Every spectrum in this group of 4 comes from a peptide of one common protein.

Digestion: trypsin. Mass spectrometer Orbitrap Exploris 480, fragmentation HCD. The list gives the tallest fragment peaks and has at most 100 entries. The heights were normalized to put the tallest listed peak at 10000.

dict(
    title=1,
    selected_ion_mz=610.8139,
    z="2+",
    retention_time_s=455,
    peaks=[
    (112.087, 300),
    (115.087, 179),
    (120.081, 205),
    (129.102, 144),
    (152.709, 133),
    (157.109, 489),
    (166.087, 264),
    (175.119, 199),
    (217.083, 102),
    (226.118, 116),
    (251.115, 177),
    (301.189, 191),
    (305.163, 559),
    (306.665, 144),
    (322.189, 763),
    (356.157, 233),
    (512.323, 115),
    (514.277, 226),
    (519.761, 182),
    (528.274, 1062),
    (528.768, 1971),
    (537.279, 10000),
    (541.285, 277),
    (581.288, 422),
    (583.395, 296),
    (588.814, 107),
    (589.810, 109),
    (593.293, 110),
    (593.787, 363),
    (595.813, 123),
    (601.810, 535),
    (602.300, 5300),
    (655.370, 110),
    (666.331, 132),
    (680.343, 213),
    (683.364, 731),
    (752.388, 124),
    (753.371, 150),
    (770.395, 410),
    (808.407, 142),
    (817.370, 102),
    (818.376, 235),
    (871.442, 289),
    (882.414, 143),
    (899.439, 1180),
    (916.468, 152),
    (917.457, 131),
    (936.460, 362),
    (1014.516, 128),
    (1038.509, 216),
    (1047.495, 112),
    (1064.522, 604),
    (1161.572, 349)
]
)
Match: RQQQAASERF - almost certain, 99%
Identified fragments:
- imm R-17, 112.087
- imm F, 120.081
- y1, 166.087
- internal SE, 217.083
- y2-17, 305.163
- b5(2+), 306.665
- y2, 322.189
- b9-17(2+), 519.761
- b9(2+), 528.274
- b4, 541.285
- parent-18(2+), 601.810
- parent-17(2+), 602.300
- a6, 655.370
- b6-17, 666.331
- y6, 680.343
- b6, 683.364
- b7-18, 752.388
- b7-17, 753.371
- b7, 770.395
- y7, 808.407
- a8, 871.442
- b8-17, 882.414
- b8, 899.439
- y8, 936.460
- b9-17, 1038.509
- y9-17, 1047.495
- y9, 1064.522

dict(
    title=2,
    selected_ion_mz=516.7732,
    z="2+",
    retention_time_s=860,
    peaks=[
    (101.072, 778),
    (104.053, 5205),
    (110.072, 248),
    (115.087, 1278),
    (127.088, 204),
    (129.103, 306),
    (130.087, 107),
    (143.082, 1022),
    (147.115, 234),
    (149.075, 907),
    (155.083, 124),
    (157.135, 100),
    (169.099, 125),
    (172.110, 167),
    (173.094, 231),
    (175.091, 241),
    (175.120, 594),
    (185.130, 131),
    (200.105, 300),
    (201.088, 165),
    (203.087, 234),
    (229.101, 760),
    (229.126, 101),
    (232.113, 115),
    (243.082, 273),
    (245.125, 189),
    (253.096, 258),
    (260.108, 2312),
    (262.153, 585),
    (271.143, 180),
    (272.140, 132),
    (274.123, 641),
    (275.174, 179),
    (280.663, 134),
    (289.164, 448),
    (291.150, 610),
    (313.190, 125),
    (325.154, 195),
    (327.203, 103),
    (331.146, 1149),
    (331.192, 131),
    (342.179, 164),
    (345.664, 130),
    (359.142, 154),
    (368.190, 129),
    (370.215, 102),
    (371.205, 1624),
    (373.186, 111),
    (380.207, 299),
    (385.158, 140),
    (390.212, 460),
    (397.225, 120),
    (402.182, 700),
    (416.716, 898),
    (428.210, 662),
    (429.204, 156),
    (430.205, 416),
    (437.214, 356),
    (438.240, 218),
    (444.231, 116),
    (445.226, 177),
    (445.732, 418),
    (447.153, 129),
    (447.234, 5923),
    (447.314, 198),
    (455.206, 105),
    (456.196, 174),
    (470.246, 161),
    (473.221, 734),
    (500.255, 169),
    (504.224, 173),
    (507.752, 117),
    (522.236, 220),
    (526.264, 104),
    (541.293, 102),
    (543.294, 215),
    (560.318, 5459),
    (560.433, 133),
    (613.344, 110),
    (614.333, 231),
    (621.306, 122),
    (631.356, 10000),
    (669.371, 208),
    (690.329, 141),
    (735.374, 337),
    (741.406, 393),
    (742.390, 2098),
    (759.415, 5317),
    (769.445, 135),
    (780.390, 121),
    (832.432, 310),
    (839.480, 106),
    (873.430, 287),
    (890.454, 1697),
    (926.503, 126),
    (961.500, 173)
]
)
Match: AAMQALGQSR - highly likely, 90%
Identified fragments:
- imm Q, 101.072
- imm M, 104.053
- a2, 115.087
- b2, 143.082
- internal AL-28, 157.135
- internal QA-28, 172.110
- internal AM-28, 175.091
- y1, 175.120
- internal AL, 185.130
- internal QA, 200.105
- internal AM, 203.087
- internal MQ-28, 232.113
- y2-17, 245.125
- internal MQ, 260.108
- y2, 262.153
- b3, 274.123
- y5(2+), 280.663
- internal QAL, 313.190
- internal AMQ, 331.146
- y7-18(2+), 371.205
- y3-17, 373.186
- y7(2+), 380.207
- b4-17, 385.158
- y3, 390.212
- b4, 402.182
- y4-17, 430.205
- y8-17(2+), 437.214
- internal MQAL, 444.231
- a5, 445.226
- y8(2+), 445.732
- y4, 447.234
- b5-18, 455.206
- b5-17, 456.196
- b5, 473.221
- y5-17, 543.294
- y5, 560.318
- y6-18, 613.344
- y6-17, 614.333
- y6, 631.356
- y7-18, 741.406
- y7-17, 742.390
- y7, 759.415
- y8-17, 873.430
- y8, 890.454
- y9, 961.500
Probably co-isolated: HDPATVSAVSQHIGK, charge 3, m/z 516.27; its peaks: y1 147.115, b2 253.096, b5 522.236, b6 621.306, y6 669.371, y8 839.480

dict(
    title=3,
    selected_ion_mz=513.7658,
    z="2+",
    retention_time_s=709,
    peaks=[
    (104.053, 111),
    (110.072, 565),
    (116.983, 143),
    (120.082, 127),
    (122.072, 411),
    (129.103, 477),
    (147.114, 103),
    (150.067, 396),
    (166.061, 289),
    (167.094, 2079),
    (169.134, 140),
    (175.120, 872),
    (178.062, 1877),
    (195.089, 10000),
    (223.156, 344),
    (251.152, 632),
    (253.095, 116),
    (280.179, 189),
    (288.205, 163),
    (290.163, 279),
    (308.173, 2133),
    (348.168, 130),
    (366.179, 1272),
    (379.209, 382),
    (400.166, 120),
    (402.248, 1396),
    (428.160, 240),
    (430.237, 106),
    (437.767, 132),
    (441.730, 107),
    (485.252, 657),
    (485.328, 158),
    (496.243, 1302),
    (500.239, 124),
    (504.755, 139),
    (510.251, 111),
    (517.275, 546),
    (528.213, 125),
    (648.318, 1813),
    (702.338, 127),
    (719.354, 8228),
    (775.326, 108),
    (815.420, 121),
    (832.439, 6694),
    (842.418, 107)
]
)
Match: GHIAMDNIR - almost certain, 99%
Identified fragments:
- imm M, 104.053
- imm H, 110.072
- a2, 167.094
- y1, 175.120
- b2, 195.089
- internal HI-28, 223.156
- internal HI, 251.152
- a3, 280.179
- y2, 288.205
- b3-18, 290.163
- b3, 308.173
- b4, 379.209
- y3, 402.248
- y8(2+), 485.252
- parent-18(2+), 504.755
- b5, 510.251
- y4, 517.275
- y5, 648.318
- y6, 719.354
- y7-17, 815.420
- y7, 832.439

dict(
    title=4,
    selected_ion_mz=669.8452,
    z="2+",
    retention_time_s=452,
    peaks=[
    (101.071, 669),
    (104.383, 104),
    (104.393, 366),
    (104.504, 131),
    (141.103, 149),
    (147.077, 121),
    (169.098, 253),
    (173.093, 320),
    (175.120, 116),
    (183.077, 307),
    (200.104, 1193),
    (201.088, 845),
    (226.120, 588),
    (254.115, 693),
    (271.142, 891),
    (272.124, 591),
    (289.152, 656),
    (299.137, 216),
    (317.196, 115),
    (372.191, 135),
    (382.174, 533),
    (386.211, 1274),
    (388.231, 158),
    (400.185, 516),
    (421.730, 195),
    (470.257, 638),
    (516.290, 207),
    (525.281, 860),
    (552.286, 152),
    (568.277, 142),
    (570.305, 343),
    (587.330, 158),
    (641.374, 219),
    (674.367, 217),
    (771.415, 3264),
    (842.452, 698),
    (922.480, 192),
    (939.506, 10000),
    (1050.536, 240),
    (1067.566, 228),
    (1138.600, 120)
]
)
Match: EAAQPAPSAQAAAR - almost certain, 99%
Identified fragments:
- imm Q, 101.071
- internal PA-28, 141.103
- internal PA, 169.098
- a2, 173.093
- y1, 175.120
- b2-18, 183.077
- internal AQ, 200.104
- b2, 201.088
- internal QP, 226.120
- b3-18, 254.115
- internal AAQ, 271.142
- b3, 272.124
- y3, 317.196
- a4, 372.191
- b4-18, 382.174
- y8(2+), 386.211
- y4, 388.231
- b4, 400.185
- y9(2+), 421.730
- y10(2+), 470.257
- y5, 516.290
- y11-18(2+), 525.281
- b6, 568.277
- y6-17, 570.305
- y6, 587.330
- y7, 674.367
- y8, 771.415
- y9, 842.452
- y10-17, 922.480
- y10, 939.506
- y11-17, 1050.536
- y11, 1067.566
- y12, 1138.600

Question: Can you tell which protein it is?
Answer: Protein TolQ (C3Y92_14125, A0A4P6HNF4, Solidesulfovibrio carbinolicus).

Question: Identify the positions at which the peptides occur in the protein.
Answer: AAMQALGQSR (68-77), GHIAMDNIR (106-114), EAAQPAPSAQAAAR (232-245), RQQQAASERF (246-255).

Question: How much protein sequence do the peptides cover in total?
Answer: 17% of the sequence (43 out of 255 residues).